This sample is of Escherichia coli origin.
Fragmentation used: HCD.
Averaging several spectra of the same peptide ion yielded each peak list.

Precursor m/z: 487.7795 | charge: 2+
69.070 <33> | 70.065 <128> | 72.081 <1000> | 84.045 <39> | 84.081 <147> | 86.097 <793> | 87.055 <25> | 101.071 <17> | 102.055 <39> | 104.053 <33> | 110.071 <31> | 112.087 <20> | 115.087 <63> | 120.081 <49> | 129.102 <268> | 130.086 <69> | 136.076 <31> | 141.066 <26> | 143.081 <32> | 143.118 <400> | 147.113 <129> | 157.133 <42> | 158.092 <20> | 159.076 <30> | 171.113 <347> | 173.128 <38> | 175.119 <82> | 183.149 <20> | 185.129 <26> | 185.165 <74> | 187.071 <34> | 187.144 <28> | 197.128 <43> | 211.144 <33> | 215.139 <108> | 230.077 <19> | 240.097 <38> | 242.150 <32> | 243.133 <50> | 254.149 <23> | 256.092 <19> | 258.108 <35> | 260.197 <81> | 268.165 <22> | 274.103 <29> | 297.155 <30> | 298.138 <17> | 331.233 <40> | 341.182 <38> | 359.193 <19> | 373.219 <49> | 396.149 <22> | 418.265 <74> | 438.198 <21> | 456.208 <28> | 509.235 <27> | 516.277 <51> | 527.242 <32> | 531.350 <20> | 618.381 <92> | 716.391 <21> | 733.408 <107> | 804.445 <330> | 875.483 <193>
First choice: VAADSLSAIK
Confidence: 0.99
Matched intensity: 76%; Source protein: Formate acetyltransferase 1 (pflB, P09373); Protein positions: 532-541; Protein's organism: Escherichia coli
Peak identities:
72.08,imm V
84.08,imm K-NH3
86.10,imm L/I
115.09,AA-CO internal
129.10,y1-H2O
130.09,y1-NH3
141.07,SA-H2O internal
143.08,AA internal
143.12,a2
147.11,y1
157.13,AI-CO internal
159.08,SA internal
171.11,b2
185.13,AI internal
187.07,AD internal
242.15,b3
256.09,ADS-H2O internal
258.11,AAD internal
260.20,y2
274.10,ADS internal
331.23,y3
359.19,SLSA internal
418.27,y4
531.35,y5
618.38,y6
733.41,y7
804.45,y8
875.48,y9